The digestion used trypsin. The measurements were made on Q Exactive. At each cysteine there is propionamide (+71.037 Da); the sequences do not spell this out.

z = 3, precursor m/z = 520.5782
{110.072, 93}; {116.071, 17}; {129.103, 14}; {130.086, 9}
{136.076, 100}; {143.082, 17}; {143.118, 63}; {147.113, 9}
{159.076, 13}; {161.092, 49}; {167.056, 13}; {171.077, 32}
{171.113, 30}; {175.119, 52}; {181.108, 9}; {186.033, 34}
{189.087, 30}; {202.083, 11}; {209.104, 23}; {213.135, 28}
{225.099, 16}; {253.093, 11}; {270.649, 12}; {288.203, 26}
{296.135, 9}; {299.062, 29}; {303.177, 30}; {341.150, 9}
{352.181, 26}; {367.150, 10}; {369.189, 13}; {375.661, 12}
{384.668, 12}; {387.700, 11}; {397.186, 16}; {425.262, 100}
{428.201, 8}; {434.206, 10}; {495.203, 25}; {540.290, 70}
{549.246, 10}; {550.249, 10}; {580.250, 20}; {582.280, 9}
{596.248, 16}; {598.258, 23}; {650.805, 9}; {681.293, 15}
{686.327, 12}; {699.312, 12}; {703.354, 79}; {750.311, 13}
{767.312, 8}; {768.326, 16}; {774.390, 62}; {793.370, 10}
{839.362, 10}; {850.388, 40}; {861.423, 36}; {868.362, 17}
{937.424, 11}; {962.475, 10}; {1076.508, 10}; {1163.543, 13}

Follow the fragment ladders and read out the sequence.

For the precursor at m/z 520.5782 in charge state 3+, the neutral mass is 1558.713 Da.

From the C-terminus, the y series, with water plus one proton (19.018) as its origin:
y1 175.119: +156.101 = R
y2 288.203: +113.084 = L/I
y3 425.262: +137.059 = H
y4 540.290: +115.028 = D
y5 703.354: +163.064 = Y
y6 774.390: +71.036 = A
y7 861.423: +87.033 = S
y8 962.475: +101.052 = T
y9 1076.508: +114.033 = N
y10 1163.543: +87.035 = S
From the final y ion to the whole peptide (MH+): 396.18 = residues not identified by this step

b series read N-terminus first; origin at a proton (1.007):
b2 189.087: +188.080 = maybe G + M, or S + T; order not shown
b4 397.186: +208.099 = maybe A + H; order not shown
b6 598.258: +201.072 = maybe N + S; order not shown
b7 699.312: +101.054 = T

Reading, N- to C-terminus: [gap 188.080][gap 208.099]SNTSAYDHLR (unresolved stretches are given as masses). Each L may be isoleucine.

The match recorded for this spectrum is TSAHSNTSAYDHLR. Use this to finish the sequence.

- TS: calculated 188.080, observed 188.080
- AH: calculated 208.096, observed 208.099
The peptide's calculated mass is 1558.712 Da.

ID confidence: firm
Peak annotations: immonium H at 110.072, immonium Y at 136.076, int(SA) at 159.076, a2 at 161.092, b2-H2O at 171.077, y1 at 175.119, int(AH-CO) at 181.108, b2 at 189.087, int(SN) at 202.083, int(AH) at 209.104, y3++ at 213.135, int(HS) at 225.099, int(DH) at 253.093, y4++ at 270.649, y2 at 288.203, int(SAH) at 296.135, b7-H2O++ at 341.150, y5++ at 352.181, a4 at 369.189, b8-H2O++ at 384.668, y6++ at 387.700, b4 at 397.186, y3 at 425.262, y11+++ at 434.206, y4 at 540.290, b6-H2O at 580.250, y10++ at 582.280, b6 at 598.258, y11++ at 650.805, b7-H2O at 681.293, y12++ at 686.327, b7 at 699.312, y5 at 703.354, b8-H2O at 768.326, y6 at 774.390, b9-H2O at 839.362, y7 at 861.423, y8 at 962.475, y9 at 1076.508, y10 at 1163.543